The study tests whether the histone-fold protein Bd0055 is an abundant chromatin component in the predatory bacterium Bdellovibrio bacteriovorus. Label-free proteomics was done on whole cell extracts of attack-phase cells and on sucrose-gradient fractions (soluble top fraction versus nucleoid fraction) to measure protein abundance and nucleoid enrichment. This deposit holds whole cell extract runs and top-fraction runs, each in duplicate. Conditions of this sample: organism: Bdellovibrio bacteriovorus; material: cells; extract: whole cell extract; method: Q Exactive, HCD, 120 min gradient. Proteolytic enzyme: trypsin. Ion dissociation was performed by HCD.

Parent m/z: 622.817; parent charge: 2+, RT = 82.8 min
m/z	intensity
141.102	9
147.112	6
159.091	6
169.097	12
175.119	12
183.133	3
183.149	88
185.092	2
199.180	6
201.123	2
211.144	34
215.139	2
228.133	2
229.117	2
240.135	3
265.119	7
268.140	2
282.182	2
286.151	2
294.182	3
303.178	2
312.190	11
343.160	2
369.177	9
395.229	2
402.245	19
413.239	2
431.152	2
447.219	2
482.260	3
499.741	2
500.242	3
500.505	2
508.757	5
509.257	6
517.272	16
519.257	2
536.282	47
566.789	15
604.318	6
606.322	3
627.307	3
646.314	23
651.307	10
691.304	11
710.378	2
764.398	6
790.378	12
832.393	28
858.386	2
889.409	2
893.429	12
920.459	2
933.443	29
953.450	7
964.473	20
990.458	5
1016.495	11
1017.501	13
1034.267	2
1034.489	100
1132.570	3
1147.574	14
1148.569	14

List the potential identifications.
PITTWEDVQR - 99%

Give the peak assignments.
immonium W: 159.091
y1+: 175.119
a2+: 183.149
b2+: 211.144
internal-IT: 215.139
internal-VQ: 228.133
y2-NH3+: 286.151
b3-H2O+: 294.182
y2+: 303.178
b3+: 312.190
internal-DVQ: 343.160
b4-H2O+: 395.229
y3+: 402.245
b4+: 413.239
y4-NH3+: 500.242
y4+: 517.272
y5+: 646.314
y6+: 832.393
y7+: 933.443
y8+: 1034.489
y9+: 1147.574
y9+ 13C: 1148.569

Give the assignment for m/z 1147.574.
m/z 1147.574, ion y9+, the last 9 residues (ITTWEDVQR), charge 1+.